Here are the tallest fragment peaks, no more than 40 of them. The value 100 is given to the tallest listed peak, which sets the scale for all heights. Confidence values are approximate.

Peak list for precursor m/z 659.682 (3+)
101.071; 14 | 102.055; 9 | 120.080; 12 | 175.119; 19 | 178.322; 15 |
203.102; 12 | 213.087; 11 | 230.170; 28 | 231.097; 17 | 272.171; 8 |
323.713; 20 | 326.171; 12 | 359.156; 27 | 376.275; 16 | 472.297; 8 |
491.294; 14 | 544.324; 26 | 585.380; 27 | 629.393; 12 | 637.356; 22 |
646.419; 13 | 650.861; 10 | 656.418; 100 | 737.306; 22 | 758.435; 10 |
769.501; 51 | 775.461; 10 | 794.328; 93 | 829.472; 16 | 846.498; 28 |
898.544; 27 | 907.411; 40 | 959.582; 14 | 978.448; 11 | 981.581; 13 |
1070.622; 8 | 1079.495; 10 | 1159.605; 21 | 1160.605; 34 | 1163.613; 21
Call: [TMT6plex]-ELLALETALGGQC[Methylthio]VER
Confidence: 0.99
PTMs: a TMT 6/10/11-plex tag on the N-terminus and methylthio (MMTS) blocking on C13
Formula: C81[13C]4H146N21[15N]O27S2
Calculated monoisotopic mass: 1976.0274 Da
Bonds covered: 10 of 15
Observed mass: 1976.024 Da
Stretches of unproven order: E1-L2, G11-E15
Peak annotations: 101.071: Imm-Q, 102.055: Imm-E, 175.119: y(1), 203.102: internal-ET-CO, 213.087: internal-ET-H2O, 230.170: cleaved tag, 231.097: internal-ET, 472.297: b(2), 585.380: b(3), 656.418: b(4), 737.306: y(6), 769.501: b(5), 794.328: y(7), 898.544: b(6), 907.411: y(8), 978.448: y(9), 981.581: b(7)-H2O, 1070.622: b(8), 1079.495: y(10)

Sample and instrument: The analysed material came from Mus musculus. Experimental condition: strain: C57BL/6J; material: quadriceps muscle; extract: TiO2 phosphopeptide enrichment (acetyl-lysine flow-through); sex: female; mixed groups: young, aged, aged + Corylin, pooled reference. Digestion was done with trypsin. The instrument was Orbitrap Fusion Lumos.